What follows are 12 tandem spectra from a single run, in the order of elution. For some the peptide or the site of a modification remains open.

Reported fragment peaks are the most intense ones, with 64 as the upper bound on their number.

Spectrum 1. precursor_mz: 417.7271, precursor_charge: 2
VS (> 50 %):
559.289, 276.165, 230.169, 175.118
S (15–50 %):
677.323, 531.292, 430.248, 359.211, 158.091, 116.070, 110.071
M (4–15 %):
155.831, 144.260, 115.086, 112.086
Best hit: unassigned

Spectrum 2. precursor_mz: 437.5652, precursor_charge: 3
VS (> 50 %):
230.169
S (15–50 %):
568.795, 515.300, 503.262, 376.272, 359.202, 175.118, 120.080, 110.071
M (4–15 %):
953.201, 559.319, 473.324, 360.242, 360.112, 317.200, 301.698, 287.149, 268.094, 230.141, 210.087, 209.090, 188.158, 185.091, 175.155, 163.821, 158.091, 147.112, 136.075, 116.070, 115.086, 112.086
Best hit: no confident match

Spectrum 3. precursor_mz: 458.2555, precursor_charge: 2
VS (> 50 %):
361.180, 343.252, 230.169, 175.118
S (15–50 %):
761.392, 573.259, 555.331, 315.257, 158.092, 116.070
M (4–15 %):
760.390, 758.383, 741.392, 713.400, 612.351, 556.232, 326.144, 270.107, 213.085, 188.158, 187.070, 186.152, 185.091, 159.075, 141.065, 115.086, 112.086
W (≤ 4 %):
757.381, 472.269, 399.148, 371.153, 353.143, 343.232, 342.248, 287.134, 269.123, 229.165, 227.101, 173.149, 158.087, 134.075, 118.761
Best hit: not identified

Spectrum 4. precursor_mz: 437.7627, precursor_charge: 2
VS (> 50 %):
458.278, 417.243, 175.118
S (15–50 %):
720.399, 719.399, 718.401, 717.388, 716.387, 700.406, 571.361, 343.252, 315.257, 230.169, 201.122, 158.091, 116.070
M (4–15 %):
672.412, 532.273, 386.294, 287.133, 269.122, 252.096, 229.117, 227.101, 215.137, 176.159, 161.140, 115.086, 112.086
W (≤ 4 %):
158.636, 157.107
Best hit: no peptide assigned

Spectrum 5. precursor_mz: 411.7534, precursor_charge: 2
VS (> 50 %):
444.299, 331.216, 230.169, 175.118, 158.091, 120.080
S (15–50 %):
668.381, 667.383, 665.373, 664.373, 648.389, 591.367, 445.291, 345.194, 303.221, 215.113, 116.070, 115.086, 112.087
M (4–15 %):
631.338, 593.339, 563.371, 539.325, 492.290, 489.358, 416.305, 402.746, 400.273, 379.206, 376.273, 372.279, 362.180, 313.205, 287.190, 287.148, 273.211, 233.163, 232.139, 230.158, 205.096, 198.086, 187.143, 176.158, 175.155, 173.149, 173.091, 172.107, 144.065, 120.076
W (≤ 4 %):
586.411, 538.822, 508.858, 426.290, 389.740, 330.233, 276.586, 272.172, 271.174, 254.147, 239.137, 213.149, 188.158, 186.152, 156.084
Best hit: unidentified

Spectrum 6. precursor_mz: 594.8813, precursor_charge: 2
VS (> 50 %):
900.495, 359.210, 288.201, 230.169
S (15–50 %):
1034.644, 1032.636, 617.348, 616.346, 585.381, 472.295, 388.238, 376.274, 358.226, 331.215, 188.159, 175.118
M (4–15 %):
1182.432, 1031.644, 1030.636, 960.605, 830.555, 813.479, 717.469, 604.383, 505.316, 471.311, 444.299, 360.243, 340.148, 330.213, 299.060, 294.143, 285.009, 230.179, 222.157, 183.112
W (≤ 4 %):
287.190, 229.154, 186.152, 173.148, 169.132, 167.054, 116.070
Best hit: unknown

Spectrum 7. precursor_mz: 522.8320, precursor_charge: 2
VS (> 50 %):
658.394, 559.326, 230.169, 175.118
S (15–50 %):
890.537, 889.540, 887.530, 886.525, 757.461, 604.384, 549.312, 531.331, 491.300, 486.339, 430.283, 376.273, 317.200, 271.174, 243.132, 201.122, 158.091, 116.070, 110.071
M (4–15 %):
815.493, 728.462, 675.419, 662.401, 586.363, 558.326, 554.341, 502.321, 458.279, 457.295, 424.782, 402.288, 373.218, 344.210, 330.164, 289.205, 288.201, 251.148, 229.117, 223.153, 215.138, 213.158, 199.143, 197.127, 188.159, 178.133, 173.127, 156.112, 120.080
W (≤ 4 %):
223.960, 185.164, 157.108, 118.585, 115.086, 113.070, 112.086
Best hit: (tmt)-SLEVVLR [high]
Modifications: a TMT 6/10/11-plex tag on the N-terminus | Bonds covered: 6 of 6 | Species: Rattus norvegicus
Peak assignments:
imm(R-NH3) 112.086
y1-H2O+ 157.108
y1-NH3+ 158.091
y1+ 175.118
int(VL-CO) 185.164
int(VV) 199.143
int(EV-CO) 201.122
int(VL) 213.158
int(LE-CO) 215.138
int(EV) 229.117
whole tag 230.169
int(LE) 243.132
y2-NH3+ 271.174
y2+ 288.201
a1+ 289.205
b1+ 317.200
a2+ 402.288
b2+ 430.283
y4+ 486.339
a3+ 531.331
b3+ 559.326
b4+ 658.394
y6+ 728.462
b5+ 757.461

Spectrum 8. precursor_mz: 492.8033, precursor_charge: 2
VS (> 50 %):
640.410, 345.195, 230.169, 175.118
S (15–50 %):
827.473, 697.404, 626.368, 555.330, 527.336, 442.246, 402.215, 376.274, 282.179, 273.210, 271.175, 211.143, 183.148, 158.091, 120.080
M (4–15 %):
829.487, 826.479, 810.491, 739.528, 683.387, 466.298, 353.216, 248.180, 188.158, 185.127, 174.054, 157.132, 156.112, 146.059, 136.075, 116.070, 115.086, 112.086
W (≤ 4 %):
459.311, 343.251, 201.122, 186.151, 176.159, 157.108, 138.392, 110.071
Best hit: (tmt)-DPLAALR [moderate]
Peak assignments:
imm(R-NH3) 112.086
y1-H2O+ 157.108
int(LA-CO) 157.132
y1-NH3+ 158.091
y1+ 175.118
int(PL-CO) 183.148
int(LA) 185.127
int(PL) 211.143
whole tag 230.169
y2-NH3+ 271.175
int(PLA) 282.179
b1+ 345.195
int(PLAA) 353.216
b2+ 442.246
int(PLAAL) 466.298
a3+ 527.336
b3+ 555.330
b4+ 626.368
y6+ 640.410
b5+ 697.404
b6+ 810.491

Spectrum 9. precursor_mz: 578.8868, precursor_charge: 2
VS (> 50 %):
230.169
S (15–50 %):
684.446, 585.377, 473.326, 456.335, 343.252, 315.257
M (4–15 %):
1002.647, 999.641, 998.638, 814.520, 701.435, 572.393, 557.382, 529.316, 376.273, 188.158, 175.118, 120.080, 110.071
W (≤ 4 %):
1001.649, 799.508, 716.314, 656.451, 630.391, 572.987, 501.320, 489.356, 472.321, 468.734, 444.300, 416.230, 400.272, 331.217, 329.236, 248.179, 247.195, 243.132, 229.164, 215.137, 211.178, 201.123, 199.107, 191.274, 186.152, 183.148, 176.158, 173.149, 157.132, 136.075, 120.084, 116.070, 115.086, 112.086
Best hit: none found

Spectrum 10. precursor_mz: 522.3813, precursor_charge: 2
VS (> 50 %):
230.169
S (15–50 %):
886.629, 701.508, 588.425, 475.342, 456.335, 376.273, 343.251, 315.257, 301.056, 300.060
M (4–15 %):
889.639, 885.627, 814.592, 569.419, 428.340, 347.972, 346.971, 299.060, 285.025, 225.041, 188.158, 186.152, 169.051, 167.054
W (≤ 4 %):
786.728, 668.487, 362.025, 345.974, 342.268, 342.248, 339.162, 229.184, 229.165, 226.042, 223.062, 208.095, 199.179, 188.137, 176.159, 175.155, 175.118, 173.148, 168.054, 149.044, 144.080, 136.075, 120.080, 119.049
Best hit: unknown

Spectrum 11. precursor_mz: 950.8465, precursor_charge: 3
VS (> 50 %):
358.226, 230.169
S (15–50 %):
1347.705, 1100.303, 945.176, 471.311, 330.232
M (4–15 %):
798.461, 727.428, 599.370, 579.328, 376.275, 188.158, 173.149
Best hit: (tmt)-QLQQAQEAGAEEEVEK(tmt)FTK(tmt) [high]
Modifications: a TMT 6/10/11-plex tag on the N-terminus, a TMT 6/10/11-plex tag on K16 and a TMT 6/10/11-plex tag on K19 | Bonds covered: 6 of 18 | Species: Rattus norvegicus
Peak assignments:
whole tag 230.169
a1+ 330.232
b1+ 358.226
y1+ 376.275
b2+ 471.311
b3+ 599.370
b4+ 727.428
b5+ 798.461
parent-NH3+++ 945.176

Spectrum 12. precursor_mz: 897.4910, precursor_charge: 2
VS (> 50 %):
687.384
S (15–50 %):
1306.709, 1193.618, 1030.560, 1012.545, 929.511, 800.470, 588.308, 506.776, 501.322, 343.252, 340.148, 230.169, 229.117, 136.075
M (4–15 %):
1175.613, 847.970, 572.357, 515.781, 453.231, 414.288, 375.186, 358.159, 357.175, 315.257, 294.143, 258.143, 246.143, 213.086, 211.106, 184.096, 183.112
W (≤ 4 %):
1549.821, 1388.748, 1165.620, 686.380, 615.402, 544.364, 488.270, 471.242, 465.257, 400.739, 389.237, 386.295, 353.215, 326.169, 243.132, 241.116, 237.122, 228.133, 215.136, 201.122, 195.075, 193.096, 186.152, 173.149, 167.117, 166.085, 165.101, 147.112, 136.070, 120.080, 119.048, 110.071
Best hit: unknown

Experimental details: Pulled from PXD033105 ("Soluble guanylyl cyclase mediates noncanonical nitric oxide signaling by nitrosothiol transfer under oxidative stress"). Species in the dataset: Mus musculus and Rattus norvegicus. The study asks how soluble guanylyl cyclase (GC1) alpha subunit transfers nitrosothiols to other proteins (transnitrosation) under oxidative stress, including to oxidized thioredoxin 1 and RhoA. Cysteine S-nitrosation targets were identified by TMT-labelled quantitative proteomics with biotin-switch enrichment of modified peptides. Proteins digested with trypsin, TMT 10-plex labelled, pooled, high-pH RP fractionated; biotinylated (formerly S-nitrosated) peptides enriched by avidin affinity; nano-LC C18 on Orbitrap, data-dependent CID MS/MS. The digesting enzyme was trypsin. Acquisition instrument: Q Exactive HF.